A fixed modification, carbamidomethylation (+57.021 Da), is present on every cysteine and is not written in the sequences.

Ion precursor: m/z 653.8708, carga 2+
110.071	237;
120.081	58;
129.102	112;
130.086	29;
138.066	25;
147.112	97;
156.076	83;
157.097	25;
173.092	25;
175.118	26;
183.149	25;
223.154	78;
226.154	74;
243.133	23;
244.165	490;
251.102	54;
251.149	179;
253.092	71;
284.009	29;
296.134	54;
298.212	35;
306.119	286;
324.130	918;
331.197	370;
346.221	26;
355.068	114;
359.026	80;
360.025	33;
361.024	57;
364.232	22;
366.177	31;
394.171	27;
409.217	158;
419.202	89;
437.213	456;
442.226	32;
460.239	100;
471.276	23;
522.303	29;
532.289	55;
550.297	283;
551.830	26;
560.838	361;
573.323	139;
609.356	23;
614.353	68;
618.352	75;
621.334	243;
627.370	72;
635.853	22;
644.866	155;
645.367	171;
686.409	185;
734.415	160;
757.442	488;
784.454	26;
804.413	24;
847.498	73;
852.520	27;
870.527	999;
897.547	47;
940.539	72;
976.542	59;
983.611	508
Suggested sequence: ADHLLALLESPK 99%
Chemical formula: C59H99N15O18 | Theoretical neutral mass: 1305.7293 Da | Explained intensity: 88% | From protein: Zinc transporter ZIP4 (SLC39A4, Q6P5W5)
Ion assignments: H immonium (110.071), y1-H2O+ (129.102), y1-NH3+ (130.086), y1+ (147.112), internal-HL-CO (223.154), y2-H2O+ (226.154), internal-LE (243.133), y2+ (244.165), internal-HL (251.149), internal-DH (253.092), a3+ (296.134), internal-LLA (298.212), b3-H2O+ (306.119), b3+ (324.130), y3+ (331.197), internal-HLL (364.232), internal-DHL (366.177), a4+ (409.217), b4-H2O+ (419.202), b4+ (437.213), y4-H2O+ (442.226), y4+ (460.239), a5+ (522.303), b10++ (532.289), b5+ (550.297), y10-H2O++ (551.830), y10++ (560.838), y5+ (573.323), y11++ (618.352), b6+ (621.334), p-H2O++ (644.866), p-H2O++ M+1 (645.367), y6+ (686.409), b7+ (734.415), y7+ (757.442), b8+ (847.498), y8-H2O+ (852.520), y8+ (870.527), b9+ (976.542), y9+ (983.611)

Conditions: The origin of the sample is Homo sapiens. Fragmentation mode: HCD.